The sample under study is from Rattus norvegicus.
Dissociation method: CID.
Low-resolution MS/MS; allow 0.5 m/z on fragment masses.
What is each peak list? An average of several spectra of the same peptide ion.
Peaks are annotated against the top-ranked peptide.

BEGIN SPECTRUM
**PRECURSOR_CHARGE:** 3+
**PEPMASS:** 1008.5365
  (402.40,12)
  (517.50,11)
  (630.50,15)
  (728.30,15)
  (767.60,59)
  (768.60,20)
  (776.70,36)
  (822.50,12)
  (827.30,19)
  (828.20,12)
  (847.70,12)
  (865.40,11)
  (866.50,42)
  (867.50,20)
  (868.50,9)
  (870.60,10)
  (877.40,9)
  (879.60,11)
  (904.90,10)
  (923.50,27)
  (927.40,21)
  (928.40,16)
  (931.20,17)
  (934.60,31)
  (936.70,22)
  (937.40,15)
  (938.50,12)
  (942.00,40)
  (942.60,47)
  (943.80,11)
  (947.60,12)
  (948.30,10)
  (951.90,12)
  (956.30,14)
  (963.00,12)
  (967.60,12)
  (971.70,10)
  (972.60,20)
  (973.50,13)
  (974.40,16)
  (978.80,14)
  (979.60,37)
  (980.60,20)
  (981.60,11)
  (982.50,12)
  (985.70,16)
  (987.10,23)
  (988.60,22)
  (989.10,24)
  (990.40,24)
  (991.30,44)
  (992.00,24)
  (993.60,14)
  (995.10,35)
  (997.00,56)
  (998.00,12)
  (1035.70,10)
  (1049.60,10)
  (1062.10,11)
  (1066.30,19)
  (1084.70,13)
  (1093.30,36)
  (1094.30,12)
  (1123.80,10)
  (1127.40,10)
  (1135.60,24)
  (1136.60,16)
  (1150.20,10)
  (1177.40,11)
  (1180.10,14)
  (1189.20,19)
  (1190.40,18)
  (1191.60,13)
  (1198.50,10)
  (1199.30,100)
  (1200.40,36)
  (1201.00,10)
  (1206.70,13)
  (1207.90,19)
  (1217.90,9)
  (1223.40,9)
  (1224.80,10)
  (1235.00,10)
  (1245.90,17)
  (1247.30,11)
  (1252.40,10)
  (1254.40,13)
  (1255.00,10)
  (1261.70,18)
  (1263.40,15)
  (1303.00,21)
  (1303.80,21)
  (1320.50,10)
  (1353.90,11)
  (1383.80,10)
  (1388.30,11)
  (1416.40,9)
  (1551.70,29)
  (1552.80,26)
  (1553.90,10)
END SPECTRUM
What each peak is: {"y3+ +NLR": 402.40, "y5+ +ID": 630.50, "y7+ +VH": 866.50, "y8+ +L": 979.60, "y10+ +GV": 1135.60, "y11+ +A": 1206.70, "y12+ +F": 1353.90, "y14++ +PT": 776.70, "y18++": 991.30, "y20++ +GF": 1093.30, "y22++ +PD": 1199.30, "y23++ +K": 1263.40, "y25++ +LQ": 1383.80, "y6+ or y21+++": 767.60, "b23++ or y23-H2O++": 1254.40, "y14+ or b14-H2O+": 1551.70, "y7+ iso1": 867.50, "y8+ iso1": 980.60, "y10+ iso1": 1136.60}
Likeliest peptide: QELQKPDGFQSLTPTFAGVLVHIDNLR
Match confidence: confident
Lower-ranked matches: -
Modifications: none | Formula: C136H215N37O41 | Explained intensity: 30%